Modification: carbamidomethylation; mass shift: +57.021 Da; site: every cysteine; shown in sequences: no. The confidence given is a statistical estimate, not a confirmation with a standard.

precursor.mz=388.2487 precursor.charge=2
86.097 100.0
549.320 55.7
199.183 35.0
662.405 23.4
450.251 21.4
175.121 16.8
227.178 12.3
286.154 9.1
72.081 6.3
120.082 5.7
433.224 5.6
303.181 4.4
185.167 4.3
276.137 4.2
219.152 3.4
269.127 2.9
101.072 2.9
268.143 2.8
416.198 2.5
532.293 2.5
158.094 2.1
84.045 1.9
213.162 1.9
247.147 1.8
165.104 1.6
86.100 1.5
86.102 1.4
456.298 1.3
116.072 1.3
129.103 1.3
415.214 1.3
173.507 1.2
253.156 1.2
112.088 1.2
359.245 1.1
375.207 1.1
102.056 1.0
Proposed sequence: IVLFAGR
Probability: 98%
Modified residues: none | Formula: C37H62N10O8 | Calculated monoisotopic mass: 774.4752 Da | Precursor error: +9.8 ppm | Share of listed intensity explained: 60% | Cleavages seen: 5 of 6 | Observed mass: 774.483 Da | Termini: one end was not made by the enzyme
Labelled peaks: imm(V) (72.08); imm(L/I) (86.10); imm(R-NH3) (112.09); imm(F) (120.08); y(1)-NH3 (158.09); y(1) (175.12); a(2) (185.17); b(2) (213.16); internal-FAG (276.14); y(3)-NH3 (286.15); y(3) (303.18); y(4)-NH3 (433.22); y(4) (450.25); y(6) (662.41)

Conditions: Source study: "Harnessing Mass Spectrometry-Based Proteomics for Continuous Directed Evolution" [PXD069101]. This one is from Saccharomyces cerevisiae. Conditions of this sample: method: nano C18 LC, Orbitrap Fusion DDA, label-free. Protein cleavage by trypsin. For these spectra the fragmentation method was HCD.